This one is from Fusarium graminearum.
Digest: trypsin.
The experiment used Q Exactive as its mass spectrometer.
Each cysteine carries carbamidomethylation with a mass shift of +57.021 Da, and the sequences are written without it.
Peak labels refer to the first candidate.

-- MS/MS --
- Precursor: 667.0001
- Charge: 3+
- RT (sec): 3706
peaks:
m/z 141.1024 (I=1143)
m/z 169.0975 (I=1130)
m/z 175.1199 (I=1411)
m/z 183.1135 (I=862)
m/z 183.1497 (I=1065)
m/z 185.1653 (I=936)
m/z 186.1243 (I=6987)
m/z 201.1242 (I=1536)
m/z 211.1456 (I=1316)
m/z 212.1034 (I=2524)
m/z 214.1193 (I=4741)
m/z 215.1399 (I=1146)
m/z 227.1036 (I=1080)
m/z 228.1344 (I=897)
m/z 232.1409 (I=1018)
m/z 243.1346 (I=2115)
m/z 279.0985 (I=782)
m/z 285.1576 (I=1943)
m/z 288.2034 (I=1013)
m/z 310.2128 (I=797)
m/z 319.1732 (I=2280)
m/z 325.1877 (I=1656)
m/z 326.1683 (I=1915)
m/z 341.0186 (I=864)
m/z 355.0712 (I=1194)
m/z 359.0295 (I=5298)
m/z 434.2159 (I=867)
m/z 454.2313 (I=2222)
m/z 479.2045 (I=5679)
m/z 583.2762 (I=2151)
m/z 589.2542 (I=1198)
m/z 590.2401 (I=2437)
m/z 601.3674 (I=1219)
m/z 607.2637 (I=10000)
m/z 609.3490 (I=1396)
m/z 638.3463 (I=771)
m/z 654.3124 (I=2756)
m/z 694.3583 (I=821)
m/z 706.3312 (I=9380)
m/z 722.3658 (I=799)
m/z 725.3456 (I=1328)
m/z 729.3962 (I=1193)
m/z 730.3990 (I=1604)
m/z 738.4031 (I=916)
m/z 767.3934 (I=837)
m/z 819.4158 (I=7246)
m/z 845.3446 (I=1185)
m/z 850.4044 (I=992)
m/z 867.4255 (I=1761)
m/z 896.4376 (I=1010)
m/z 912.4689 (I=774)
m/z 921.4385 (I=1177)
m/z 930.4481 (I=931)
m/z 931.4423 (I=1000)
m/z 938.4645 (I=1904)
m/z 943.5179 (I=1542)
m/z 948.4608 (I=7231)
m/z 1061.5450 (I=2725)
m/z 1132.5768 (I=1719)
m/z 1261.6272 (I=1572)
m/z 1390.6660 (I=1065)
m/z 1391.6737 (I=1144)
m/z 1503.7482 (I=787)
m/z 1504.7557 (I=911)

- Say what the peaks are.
  int(AP-CO)	141.1024
int(AP)	169.0975
y1	175.1199
a2	186.1243
int(PN)	212.1034
b2	214.1193
int(LE-CO)	215.1399
int(NL)	228.1344
y2	232.1409
int(LE)	243.1346
b3	285.1576
y3	319.1732
int(PNL)	325.1877
int(PNLE)	454.2313
y4	479.2045
int(PNLEE)	583.2762
y5-H2O	589.2542
y5-NH3	590.2401
y5	607.2637
int(PNLEEA)	654.3124
y6	706.3312
y7	819.4158
b8-NH3	850.4044
b8	867.4255
b9-NH3	921.4385
y8-H2O	930.4481
b9	938.4645
y8	948.4608
y9	1061.5450
y10	1132.5768
y11	1261.6272
y12	1390.6660
y12 M+1	1391.6737
y13	1503.7482
y13 M+1	1504.7557

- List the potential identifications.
  1) NVAPNLEEALELVQCSGR (confidence 99%)

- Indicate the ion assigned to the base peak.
  Peak at m/z 607.2637, assigned y5: the last 5 residues (QCSGR), charge 1+.

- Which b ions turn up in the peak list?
  b2, b3, b8 and b9.